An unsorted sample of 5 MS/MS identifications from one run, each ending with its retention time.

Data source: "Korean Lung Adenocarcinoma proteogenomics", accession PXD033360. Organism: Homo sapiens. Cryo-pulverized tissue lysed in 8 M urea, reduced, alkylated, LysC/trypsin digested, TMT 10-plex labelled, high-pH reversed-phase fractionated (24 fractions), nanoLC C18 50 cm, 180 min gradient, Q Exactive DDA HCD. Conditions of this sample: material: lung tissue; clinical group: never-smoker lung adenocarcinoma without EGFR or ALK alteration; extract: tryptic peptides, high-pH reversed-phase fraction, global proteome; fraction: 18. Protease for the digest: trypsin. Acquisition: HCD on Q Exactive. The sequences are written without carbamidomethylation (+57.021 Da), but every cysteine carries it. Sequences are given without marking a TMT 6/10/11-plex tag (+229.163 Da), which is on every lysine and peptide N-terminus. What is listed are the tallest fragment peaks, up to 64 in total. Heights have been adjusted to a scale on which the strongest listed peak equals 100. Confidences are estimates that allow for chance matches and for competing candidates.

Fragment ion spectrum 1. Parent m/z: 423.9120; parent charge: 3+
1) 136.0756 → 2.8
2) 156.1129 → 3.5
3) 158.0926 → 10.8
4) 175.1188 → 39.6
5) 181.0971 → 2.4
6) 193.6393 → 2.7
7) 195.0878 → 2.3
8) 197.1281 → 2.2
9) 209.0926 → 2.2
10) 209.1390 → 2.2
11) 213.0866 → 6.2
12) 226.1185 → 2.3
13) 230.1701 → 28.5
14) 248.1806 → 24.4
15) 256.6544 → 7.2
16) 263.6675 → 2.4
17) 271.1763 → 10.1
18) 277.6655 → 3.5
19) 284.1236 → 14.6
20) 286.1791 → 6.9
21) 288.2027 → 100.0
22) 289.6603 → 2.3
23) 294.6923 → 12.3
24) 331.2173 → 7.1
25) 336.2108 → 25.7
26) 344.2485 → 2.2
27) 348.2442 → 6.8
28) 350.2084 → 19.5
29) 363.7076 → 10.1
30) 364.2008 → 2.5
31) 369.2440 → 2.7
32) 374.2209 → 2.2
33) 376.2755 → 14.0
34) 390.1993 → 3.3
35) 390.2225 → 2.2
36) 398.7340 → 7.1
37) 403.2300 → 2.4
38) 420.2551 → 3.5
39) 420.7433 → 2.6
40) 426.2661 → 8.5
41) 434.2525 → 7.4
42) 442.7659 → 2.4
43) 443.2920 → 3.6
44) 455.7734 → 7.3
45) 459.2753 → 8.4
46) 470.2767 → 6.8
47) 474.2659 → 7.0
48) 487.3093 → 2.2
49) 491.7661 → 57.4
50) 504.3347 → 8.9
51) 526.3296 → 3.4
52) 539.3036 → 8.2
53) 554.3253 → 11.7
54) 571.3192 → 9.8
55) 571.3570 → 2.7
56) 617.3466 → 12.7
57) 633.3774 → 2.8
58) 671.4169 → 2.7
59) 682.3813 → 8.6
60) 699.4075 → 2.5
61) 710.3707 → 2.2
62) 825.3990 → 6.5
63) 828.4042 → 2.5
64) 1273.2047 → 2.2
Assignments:
| m/z | ion |
|---|---|
| 175.1188 | y1 |
| 288.2027 | y2 |
| 403.2300 | y3 |
| 474.2659 | y4 |
| 571.3192 | y5 |
| 193.6393 | b1 2+ |
| 443.2920 | b2 |
| 286.1791 | b3 2+ |
| 699.4075 | b4 |
| 350.2084 | b4 2+ |
| 398.7340 | b5 2+ |
| 434.2525 | b6 2+ |
| 491.7661 | b7 2+ |
| 158.0926 | y1-NH3 |
| 271.1763 | y2-NH3 |
| 426.2661 | b2-NH3 |
| 554.3253 | b3-NH3 |
| 277.6655 | b3-NH3 2+ |
| 682.3813 | b4-NH3 |
| 390.2225 | b5-NH3 2+ |
| 539.3036 | b8-H2O 2+ |
| 671.4169 | a4 |
| 226.1185 | int QP |
| 284.1236 | int PAD |
| 230.1701 | whole tag |
Proposed sequence: RGQQPADLR (0.99)
Recorded at 70.3 min

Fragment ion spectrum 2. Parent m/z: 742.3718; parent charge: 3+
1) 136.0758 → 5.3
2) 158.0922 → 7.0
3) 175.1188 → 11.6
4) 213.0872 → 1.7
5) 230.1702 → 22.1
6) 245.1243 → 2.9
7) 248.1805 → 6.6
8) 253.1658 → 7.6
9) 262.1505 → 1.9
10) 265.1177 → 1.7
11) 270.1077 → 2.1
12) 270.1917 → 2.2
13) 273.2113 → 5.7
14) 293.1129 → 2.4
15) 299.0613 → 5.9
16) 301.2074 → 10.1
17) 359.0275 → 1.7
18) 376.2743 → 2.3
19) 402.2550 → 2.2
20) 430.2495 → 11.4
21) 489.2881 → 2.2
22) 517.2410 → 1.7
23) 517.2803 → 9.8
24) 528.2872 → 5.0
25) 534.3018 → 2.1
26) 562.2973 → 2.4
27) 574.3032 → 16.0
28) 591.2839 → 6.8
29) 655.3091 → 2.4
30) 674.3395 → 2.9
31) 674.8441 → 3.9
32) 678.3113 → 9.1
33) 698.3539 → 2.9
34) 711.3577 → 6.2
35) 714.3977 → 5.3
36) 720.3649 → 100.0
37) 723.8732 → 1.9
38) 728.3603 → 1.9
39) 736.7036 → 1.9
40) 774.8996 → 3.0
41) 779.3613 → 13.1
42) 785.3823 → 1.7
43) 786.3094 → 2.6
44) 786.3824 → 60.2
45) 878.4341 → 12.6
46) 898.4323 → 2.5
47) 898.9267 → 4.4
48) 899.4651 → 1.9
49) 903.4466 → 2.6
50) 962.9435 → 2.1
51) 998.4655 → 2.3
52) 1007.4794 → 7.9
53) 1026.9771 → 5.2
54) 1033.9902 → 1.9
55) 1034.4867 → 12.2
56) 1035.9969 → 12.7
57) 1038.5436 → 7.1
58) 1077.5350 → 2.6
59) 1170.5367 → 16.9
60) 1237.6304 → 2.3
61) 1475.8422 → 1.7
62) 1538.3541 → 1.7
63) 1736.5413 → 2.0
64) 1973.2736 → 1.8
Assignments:
| m/z | ion |
|---|---|
| 175.1188 | y1 |
| 262.1505 | y2 |
| 591.2839 | y7 |
| 678.3113 | y8 |
| 779.3613 | y9 |
| 878.4341 | y10 |
| 1007.4794 | y11 |
| 1170.5367 | y12 |
| 720.3649 | y14 2+ |
| 898.4323 | y18 2+ |
| 962.9435 | y19 2+ |
| 301.2074 | b1 |
| 430.2495 | b2 |
| 517.2803 | b3 |
| 574.3032 | b4 |
| 786.3824 | b6 |
| 899.4651 | b7 |
| 528.2872 | b8 2+ |
| 674.3395 | b10 2+ |
| 723.8732 | b11 2+ |
| 903.4466 | b16 2+ |
| 158.0922 | y1-NH3 |
| 245.1243 | y2-NH3 |
| 517.2410 | y6-NH3 |
| 655.3091 | y13-NH3 2+ |
| 711.3577 | y14-H2O 2+ |
| 1038.5436 | b8-NH3 |
| 273.2113 | a1 |
| 402.2550 | a2 |
| 489.2881 | a3 |
| 213.0872 | int PD |
| 265.1177 | int YE-CO |
| 270.1077 | int GPD |
| 270.1917 | int LR |
| 293.1129 | int YE |
| 562.2973 | int LRYE |
| 136.0758 | immonium Y |
| 230.1702 | whole tag |
| 674.8441 | b10 2+ 13C |
| 898.9267 | y18 2+ 13C |
Proposed sequence: AESGPDLRYEVTSGGGGTSR (0.99)
Recorded at 111.4 min

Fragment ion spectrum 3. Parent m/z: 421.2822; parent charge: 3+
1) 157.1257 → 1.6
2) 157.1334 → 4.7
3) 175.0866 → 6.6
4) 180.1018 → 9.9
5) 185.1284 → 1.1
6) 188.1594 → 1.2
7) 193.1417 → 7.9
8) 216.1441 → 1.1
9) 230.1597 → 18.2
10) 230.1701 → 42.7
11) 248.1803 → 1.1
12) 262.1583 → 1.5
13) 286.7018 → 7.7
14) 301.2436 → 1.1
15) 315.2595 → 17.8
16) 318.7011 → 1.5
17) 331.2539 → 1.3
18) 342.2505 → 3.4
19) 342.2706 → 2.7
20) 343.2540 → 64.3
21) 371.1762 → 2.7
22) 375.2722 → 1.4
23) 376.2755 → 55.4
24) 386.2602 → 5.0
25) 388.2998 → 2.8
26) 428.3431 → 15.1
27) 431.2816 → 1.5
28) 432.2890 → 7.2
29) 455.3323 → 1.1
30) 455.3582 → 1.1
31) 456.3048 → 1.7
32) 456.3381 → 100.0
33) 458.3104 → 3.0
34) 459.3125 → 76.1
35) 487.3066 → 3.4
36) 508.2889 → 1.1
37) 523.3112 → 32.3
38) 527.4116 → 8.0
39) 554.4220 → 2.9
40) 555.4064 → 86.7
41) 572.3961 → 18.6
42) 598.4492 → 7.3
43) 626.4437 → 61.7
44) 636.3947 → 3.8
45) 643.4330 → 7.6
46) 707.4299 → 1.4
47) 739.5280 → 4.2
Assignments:
| m/z | ion |
|---|---|
| 376.2755 | y1 |
| 523.3112 | y2 |
| 262.1583 | y2 2+ |
| 636.3947 | y3 |
| 318.7011 | y3 2+ |
| 707.4299 | y4 |
| 343.2540 | b1 |
| 456.3381 | b2 |
| 555.4064 | b3 |
| 626.4437 | b4 |
| 739.5280 | b5 |
| 459.3125 | y2-CH4SO |
| 230.1597 | y2-CH4SO 2+ |
| 572.3961 | y3-CH4SO |
| 286.7018 | y3-CH4SO 2+ |
| 643.4330 | y4-CH4SO |
| 315.2595 | a1 |
| 428.3431 | a2 |
| 527.4116 | a3 |
| 598.4492 | a4 |
| 157.1334 | int AL-CO |
| 185.1284 | int AL |
| 230.1701 | whole tag |
Proposed sequence: LIVALM[+15.9949]K (0.90); alternatively ILVAIM[+15.9949]K (0.05)
The sequence fits with Ile and with Leu.
Recorded at 155.4 min

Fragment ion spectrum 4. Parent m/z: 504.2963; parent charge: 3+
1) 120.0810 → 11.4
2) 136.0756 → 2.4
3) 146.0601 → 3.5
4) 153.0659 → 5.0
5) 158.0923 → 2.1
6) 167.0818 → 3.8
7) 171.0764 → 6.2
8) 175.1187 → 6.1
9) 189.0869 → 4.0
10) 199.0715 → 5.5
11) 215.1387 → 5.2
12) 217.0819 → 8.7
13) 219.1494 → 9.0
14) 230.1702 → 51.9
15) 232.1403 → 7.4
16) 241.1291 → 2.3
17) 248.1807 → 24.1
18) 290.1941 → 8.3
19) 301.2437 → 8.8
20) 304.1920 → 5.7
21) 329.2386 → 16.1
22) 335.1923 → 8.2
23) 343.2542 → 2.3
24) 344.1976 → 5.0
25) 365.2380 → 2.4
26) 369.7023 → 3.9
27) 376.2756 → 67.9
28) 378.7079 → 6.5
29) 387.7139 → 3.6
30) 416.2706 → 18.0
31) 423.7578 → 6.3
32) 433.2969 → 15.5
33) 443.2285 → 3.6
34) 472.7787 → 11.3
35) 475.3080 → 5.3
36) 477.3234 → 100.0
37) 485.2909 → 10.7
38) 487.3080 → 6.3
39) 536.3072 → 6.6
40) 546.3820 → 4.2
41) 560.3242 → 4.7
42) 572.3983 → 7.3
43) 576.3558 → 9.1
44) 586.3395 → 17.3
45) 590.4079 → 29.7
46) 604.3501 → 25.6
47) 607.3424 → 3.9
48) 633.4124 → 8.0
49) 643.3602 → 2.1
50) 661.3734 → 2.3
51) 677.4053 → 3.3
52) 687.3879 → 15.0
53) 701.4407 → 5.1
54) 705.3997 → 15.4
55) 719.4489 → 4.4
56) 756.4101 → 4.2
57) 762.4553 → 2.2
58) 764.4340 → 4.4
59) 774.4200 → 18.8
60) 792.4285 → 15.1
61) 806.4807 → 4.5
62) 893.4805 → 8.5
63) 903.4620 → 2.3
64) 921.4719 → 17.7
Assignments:
| m/z | ion |
|---|---|
| 376.2756 | y1 |
| 477.3234 | y2 |
| 590.4079 | y3 |
| 719.4489 | y4 |
| 806.4807 | y5 |
| 329.2386 | b1 |
| 416.2706 | b2 |
| 604.3501 | b4 |
| 705.3997 | b5 |
| 792.4285 | b6 |
| 921.4719 | b7 |
| 572.3983 | y3-H2O |
| 701.4407 | y4-H2O |
| 485.2909 | b3-H2O |
| 586.3395 | b4-H2O |
| 687.3879 | b5-H2O |
| 774.4200 | b6-H2O |
| 903.4620 | b7-H2O |
| 301.2437 | a1 |
| 475.3080 | a3 |
| 576.3558 | a4 |
| 677.4053 | a5 |
| 764.4340 | a6 |
| 893.4805 | a7 |
| 171.0764 | int ST-H2O |
| 189.0869 | int ST |
| 199.0715 | int SE-H2O |
| 215.1387 | int LT |
| 217.0819 | int SE |
| 230.1702 | whole tag |
Proposed sequence: VSSTTSELTK (0.99)
Recorded at 115.5 min

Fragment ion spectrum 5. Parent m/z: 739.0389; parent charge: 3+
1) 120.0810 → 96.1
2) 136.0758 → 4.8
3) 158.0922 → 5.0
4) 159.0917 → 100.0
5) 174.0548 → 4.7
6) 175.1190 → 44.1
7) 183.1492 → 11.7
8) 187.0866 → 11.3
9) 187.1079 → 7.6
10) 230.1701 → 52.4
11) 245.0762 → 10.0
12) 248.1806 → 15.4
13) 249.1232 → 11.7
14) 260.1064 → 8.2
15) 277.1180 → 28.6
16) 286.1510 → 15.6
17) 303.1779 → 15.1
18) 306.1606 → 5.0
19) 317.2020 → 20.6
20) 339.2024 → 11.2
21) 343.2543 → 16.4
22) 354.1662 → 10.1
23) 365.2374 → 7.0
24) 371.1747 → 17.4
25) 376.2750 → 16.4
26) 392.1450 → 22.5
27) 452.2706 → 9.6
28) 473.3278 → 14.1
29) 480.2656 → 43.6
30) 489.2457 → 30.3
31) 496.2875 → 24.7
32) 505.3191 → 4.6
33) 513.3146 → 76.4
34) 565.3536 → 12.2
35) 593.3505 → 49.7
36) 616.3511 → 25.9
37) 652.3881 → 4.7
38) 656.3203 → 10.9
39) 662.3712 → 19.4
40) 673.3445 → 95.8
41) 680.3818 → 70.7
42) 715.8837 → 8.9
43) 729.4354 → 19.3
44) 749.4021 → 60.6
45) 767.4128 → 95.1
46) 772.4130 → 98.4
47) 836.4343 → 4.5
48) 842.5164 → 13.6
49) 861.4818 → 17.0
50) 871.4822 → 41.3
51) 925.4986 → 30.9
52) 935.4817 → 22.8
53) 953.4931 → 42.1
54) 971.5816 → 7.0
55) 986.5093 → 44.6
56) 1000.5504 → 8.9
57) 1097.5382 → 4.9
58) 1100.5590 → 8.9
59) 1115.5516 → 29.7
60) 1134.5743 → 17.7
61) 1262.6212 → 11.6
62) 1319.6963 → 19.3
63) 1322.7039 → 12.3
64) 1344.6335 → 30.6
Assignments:
| m/z | ion |
|---|---|
| 175.1190 | y1 |
| 303.1779 | y2 |
| 513.3146 | y4 |
| 673.3445 | y5 |
| 772.4130 | y6 |
| 871.4822 | y7 |
| 986.5093 | y8 |
| 1115.5516 | y9 |
| 1262.6212 | y10 |
| 317.2020 | b1 |
| 480.2656 | b2 |
| 593.3505 | b3 |
| 680.3818 | b4 |
| 767.4128 | b5 |
| 953.4931 | b6 |
| 1100.5590 | b7 |
| 1344.6335 | b9 |
| 158.0922 | y1-NH3 |
| 286.1510 | y2-NH3 |
| 496.2875 | y4-NH3 |
| 656.3203 | y5-NH3 |
| 1097.5382 | y9-H2O |
| 662.3712 | b4-H2O |
| 749.4021 | b5-H2O |
| 935.4817 | b6-H2O |
| 452.2706 | a2 |
| 565.3536 | a3 |
| 652.3881 | a4 |
| 925.4986 | a6 |
| 245.0762 | int ED |
| 249.1232 | int FE-CO |
| 260.1064 | int VC |
| 277.1180 | int FE |
| 339.2024 | int PIQ |
| 371.1747 | int CPI |
| 392.1450 | int FED |
| 120.0810 | immonium F |
| 136.0758 | immonium Y |
| 159.0917 | immonium W |
| 230.1701 | whole tag |
Proposed sequence: SYLSSWFEDVVCPIQR (0.99)
Recorded at 179.1 min